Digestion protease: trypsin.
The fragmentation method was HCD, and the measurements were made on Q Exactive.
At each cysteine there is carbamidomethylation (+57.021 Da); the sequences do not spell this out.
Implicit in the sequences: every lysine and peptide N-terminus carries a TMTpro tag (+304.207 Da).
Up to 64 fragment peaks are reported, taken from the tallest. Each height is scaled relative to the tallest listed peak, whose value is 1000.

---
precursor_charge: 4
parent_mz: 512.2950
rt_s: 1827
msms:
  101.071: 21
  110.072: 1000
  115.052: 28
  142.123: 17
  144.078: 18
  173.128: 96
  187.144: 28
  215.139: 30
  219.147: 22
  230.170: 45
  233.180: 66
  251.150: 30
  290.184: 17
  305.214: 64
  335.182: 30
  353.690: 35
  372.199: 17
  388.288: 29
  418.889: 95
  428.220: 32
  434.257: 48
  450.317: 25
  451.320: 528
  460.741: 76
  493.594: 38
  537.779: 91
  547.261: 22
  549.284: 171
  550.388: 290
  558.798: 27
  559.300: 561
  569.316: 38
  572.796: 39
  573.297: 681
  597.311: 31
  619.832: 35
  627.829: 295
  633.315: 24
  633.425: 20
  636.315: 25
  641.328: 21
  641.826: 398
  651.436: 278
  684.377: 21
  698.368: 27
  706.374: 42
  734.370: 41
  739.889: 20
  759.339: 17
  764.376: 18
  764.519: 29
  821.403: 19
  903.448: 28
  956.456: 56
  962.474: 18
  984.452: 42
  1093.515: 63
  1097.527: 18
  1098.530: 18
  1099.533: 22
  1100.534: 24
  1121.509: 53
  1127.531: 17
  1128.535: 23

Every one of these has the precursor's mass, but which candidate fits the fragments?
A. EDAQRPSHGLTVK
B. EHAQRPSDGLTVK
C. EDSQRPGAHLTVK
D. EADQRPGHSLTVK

C = EDSQRPGAHLTVK.

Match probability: 0.99
Peak identities:
imm. Q 101.071
imm. H 110.072
internal LT-CO 187.144
internal LT 215.139
internal HL 251.150
intact tag 305.214
internal SQR 372.199
b(9)+++ 428.220
b(1)+ 434.257
y(1)+ 451.320
b(5)++ 460.741
b(7)++ 537.779
b(2)+ 549.284
y(2)+ 550.388
b(8)++ 573.297
b(9)-NH3++ 633.315
y(3)-H2O+ 633.425
b(3)+ 636.315
b(9)++ 641.826
y(3)+ 651.436
b(10)++ 698.368
b(11)-H2O++ 739.889
b(4)+ 764.376
y(4)+ 764.519
b(5)-NH3+ 903.448